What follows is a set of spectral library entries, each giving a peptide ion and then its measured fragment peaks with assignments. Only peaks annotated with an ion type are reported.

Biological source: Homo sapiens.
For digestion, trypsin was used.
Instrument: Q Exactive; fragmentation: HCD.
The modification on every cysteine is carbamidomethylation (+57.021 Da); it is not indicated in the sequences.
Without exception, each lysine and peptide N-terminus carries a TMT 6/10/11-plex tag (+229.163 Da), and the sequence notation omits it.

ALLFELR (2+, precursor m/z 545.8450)
288.203 : 999 (y2)
230.170 : 946 (cleaved tag)
527.376 : 844 (b3)
175.119 : 644 (y1)
414.292 : 622 (b2)
803.487 : 590 (b5)
674.444 : 505 (b4)
120.081 : 465 (imm F)
301.208 : 463 (b1)
158.092 : 220 (y1-NH3)
271.177 : 190 (y2-NH3)
273.212 : 176 (a1)
775.495 : 130 (a5)
790.484 : 130 (y6)
277.118 : 120 (int. FE)
677.399 : 109 (y5)
646.450 : 95 (a4)
386.297 : 90 (a2)
390.203 : 82 (int. LFE)
499.382 : 81 (a3)
564.315 : 80 (y4)
261.160 : 47 (int. LF)
Assignment confidence: very high, 98%

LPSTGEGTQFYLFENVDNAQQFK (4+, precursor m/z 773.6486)
376.276 : 999 (y1)
523.344 : 997 (y2)
230.170 : 736 (cleaved tag)
651.403 : 626 (y3)
343.254 : 544 (b1)
120.081 : 529 (imm F)
814.452 : 494 (b6)
1100.577 : 359 (b9)
685.409 : 338 (b5)
136.076 : 309 (imm Y)
871.473 : 291 (b7)
779.463 : 264 (y4)
628.388 : 250 (b4)
1079.568 : 217 (y7)
634.376 : 213 (y3-NH3)
315.260 : 198 (a1)
527.339 : 175 (b3)
1247.648 : 170 (b10)
277.118 : 163 (int. FE)
972.520 : 160 (b8)
850.498 : 144 (y5)
762.435 : 143 (y4-NH3)
244.092 : 140 (int. EN)
391.161 : 138 (int. FEN)
311.139 : 128 (int. FY)
954.507 : 124 (b8-H2O)
283.144 : 124 (int. FY-CO)
610.377 : 121 (b4-H2O)
187.071 : 112 (int. GE)
233.165 : 107 (int. LF-CO)
964.544 : 105 (y6)
159.077 : 88 (int. TG)
786.454 : 85 (a6)
301.114 : 81 (int. DNA)
1410.709 : 78 (b11)
141.066 : 75 (int. TG-H2O)
261.160 : 75 (int. LF)
277.155 : 72 (int. YL)
249.160 : 68 (int. YL-CO)
Assignment confidence: very high, 99%

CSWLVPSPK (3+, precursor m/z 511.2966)
473.329 : 999 (y2)
376.276 : 873 (y1)
230.170 : 700 (cleaved tag)
663.313 : 634 (b3)
657.414 : 421 (y4)
776.396 : 420 (b4)
477.233 : 365 (b2)
635.317 : 318 (a3)
157.097 : 233 (int. PS-CO)
237.168 : 225 (y2^2)
390.201 : 201 (b1)
560.362 : 196 (y3)
748.402 : 139 (a4)
159.092 : 116 (imm W)
185.092 : 107 (int. PS)
645.302 : 89 (b3-H2O)
362.206 : 65 (a1)
875.465 : 62 (b5)
449.239 : 54 (a2)
505.956 : 53 (precursor-NH3^3 13C)
459.223 : 50 (b2-H2O)
505.621 : 48 (precursor-NH3^3)
Assignment confidence: very high, 99%

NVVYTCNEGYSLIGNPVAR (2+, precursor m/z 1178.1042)
443.281 : 999 (b2)
344.213 : 919 (b1)
542.350 : 752 (b3)
415.287 : 485 (a2)
230.170 : 359 (cleaved tag)
705.415 : 312 (b4)
1813.847 : 251 (y16)
175.119 : 217 (y1)
316.218 : 213 (a1)
442.276 : 212 (y4)
1651.788 : 205 (y15 13C)
1913.908 : 171 (y17 13C)
1650.795 : 167 (y15)
1146.627 : 160 (y11)
1549.743 : 155 (y14)
806.462 : 126 (b5)
613.341 : 125 (y6)
425.251 : 107 (y4-NH3)
1912.918 : 105 (y17)
169.133 : 96 (int. PV-CO)
514.355 : 93 (a3)
926.543 : 88 (y9)
539.295 : 83 (y5-NH3)
1169.593 : 82 (precursor-NH3^2)
726.426 : 81 (y7)
1266.604 : 79 (b9)
1080.535 : 48 (b7)
966.491 : 46 (b6)
246.156 : 43 (y2)
677.417 : 42 (a4)
1089.605 : 41 (y10)
1209.575 : 36 (b8)
268.166 : 36 (int. PVA)
556.318 : 28 (y5)
197.129 : 26 (int. PV)
158.092 : 25 (y1-NH3)
136.076 : 20 (imm Y)
Assignment confidence: very high, 99%